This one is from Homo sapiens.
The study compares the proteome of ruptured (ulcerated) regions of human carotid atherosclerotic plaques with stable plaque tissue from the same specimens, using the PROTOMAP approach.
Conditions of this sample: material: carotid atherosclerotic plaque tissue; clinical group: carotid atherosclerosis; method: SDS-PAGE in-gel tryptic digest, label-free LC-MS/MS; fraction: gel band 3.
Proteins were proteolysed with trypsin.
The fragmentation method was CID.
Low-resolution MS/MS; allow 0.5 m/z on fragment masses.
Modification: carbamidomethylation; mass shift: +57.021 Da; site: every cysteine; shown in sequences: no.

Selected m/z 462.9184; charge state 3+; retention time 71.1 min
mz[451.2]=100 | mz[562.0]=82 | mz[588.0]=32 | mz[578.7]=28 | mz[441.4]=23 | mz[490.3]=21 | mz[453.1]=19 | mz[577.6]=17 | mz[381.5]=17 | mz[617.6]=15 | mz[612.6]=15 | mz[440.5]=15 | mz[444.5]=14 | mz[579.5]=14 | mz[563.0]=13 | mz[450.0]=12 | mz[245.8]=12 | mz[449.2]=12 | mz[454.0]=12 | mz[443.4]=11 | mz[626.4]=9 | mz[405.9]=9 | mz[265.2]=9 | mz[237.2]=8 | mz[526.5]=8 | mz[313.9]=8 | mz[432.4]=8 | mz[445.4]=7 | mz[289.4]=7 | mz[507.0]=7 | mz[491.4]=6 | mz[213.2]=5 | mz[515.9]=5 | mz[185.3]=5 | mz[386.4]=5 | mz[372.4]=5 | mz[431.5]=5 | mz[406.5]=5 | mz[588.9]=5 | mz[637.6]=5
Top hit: LVKGP(ox)DPSSPAFR
Assignment confidence: 0.35
Peak identities: 185.3 a2+, 213.2 b2+, 245.8 y4++, 289.4 y5++, 313.9 b6++, 381.5 y7++, 405.9 b8++, 449.2 b9++, 490.3 y4+, 491.4 y4+ M+1, 577.6 y5+, 588.0 y11++, 626.4 b6+, 637.6 y12++